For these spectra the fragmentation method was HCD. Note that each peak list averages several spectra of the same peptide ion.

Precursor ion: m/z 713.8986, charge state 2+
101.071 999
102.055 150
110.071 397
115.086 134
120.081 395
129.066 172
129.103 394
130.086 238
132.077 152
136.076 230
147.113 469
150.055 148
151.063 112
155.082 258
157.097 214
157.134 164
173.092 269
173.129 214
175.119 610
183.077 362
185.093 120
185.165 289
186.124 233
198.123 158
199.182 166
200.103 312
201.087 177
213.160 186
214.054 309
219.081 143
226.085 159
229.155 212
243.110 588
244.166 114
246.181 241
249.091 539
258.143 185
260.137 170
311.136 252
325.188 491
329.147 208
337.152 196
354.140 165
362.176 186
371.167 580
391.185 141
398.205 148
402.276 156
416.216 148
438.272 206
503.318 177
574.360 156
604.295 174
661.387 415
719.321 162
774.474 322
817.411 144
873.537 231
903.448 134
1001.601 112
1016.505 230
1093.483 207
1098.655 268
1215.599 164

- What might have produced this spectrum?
  EAQPQVISATGVVK - 99%

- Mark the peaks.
  147.113 y1 +K, 246.181 y2 +V, 402.276 y4 +GV, 503.318 y5 +T, 574.360 y6 +A, 661.387 y7 +S, 774.474 y8 +I, 873.537 y9 +V, 1001.601 y10 +Q, 1098.655 y11 +P, 201.087 b2 +EA, 329.147 b3 +Q, 129.103 y1-H2O, 130.086 y1-NH3, 229.155 y2-NH3, 183.077 b2-H2O, 311.136 b3-H2O, 102.055 a1, 173.092 a2, 258.143 TGV internal, 325.188 PQV internal, 438.272 PQVI internal, 101.071 imm(Q)

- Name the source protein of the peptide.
  Cation efflux system protein CusF (cusF, P77214), residues 32 to 45.

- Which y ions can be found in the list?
  y1, y2, y4, y5, y6, y7, y8, y9, y10 and y11.

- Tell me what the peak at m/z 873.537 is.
  The peak at m/z 873.537 is y9: the last 9 residues (VISATGVVK), charge 1+.